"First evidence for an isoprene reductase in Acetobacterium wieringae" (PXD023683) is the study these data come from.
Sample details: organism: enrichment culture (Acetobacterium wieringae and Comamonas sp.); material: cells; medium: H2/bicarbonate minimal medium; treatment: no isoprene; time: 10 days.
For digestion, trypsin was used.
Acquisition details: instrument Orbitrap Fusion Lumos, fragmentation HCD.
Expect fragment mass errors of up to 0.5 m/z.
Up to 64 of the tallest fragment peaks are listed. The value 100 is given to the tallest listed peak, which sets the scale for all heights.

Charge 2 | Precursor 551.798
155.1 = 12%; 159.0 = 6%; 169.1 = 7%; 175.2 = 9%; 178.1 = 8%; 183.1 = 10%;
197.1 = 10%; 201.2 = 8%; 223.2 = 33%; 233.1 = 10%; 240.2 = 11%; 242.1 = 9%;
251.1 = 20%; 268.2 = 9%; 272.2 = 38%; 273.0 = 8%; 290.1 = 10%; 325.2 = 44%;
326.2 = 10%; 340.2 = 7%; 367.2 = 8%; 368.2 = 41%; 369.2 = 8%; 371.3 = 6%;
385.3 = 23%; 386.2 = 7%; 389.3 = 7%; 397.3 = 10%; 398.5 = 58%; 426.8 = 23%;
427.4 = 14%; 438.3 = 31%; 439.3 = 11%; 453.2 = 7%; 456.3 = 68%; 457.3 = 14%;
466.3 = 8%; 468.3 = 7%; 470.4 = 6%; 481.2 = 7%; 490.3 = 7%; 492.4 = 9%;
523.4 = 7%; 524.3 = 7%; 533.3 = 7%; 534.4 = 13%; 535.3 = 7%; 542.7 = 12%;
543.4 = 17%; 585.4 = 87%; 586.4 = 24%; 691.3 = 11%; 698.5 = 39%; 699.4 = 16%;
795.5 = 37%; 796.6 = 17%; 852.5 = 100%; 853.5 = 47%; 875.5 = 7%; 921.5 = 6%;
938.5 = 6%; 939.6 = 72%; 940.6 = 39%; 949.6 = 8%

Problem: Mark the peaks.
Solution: y1 (175.2) | a2 (223.2) | b2-H2O (233.1) | b2 (251.1) | y2 (272.2) | b3-H2O (290.1) | y3-H2O (367.2) | y3 (385.3) | y3 isotope (386.2) | y7-H2O++ (389.3) | y7++ (398.5) | y8++ (426.8) | y4-H2O (438.3) | y4 (456.3) | y4 isotope (457.3) | y9++ (470.4) | a5 (490.3) | precursor-H2O++ (542.7) | y5 (585.4) | y5 isotope (586.4) | y6 (698.5) | y6 isotope (699.4) | y7 (795.5) | y7 isotope (796.6) | y8 (852.5) | y8 isotope (853.5) | y9-H2O (921.5) | y9 (939.6) | y9 isotope (940.6)

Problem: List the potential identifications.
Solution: YSGPLEAIPR
Est. probability: 0.99